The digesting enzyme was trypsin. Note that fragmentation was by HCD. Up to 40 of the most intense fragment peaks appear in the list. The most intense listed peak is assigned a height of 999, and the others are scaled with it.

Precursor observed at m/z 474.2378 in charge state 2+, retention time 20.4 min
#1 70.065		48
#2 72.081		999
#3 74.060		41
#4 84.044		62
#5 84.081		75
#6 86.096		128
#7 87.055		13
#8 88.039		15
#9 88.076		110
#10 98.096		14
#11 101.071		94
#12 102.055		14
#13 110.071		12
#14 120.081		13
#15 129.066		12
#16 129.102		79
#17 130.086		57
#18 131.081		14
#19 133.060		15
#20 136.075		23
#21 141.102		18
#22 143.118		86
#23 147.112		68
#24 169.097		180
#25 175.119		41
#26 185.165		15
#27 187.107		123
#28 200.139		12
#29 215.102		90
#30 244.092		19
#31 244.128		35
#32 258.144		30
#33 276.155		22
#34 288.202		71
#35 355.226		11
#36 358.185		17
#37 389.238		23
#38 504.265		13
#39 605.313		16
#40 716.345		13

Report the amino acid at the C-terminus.
Lysine (K).

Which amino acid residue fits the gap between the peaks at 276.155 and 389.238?
The spacing of 113.083 matches leucine or isoleucine (L/I), whose residue mass is 113.084.

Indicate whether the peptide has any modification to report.
No reportable modification.

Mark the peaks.
147.112 -> y1 +K | 276.155 -> y2 +E | 389.238 -> y3 +L | 504.265 -> y4 +D | 605.313 -> y5 +T | 215.102 -> b2 +VD | 129.102 -> y1-H2O | 130.086 -> y1-NH3 | 258.144 -> y2-H2O | 716.345 -> y6-NH3 | 358.185 -> y6-H2O++ | 187.107 -> a2 | 244.092 -> internal DQ | 72.081 -> imm. V | 74.060 -> imm. T | 84.044 -> imm. E-H2O | 84.081 -> imm. K-NH3 | 86.096 -> imm. L/I | 88.039 -> imm. D | 101.071 -> imm. Q | 102.055 -> imm. E

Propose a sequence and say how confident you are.
VDQTDLEK
Confidence in the match: 99%

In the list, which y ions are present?
y1, y2, y3, y4 and y5.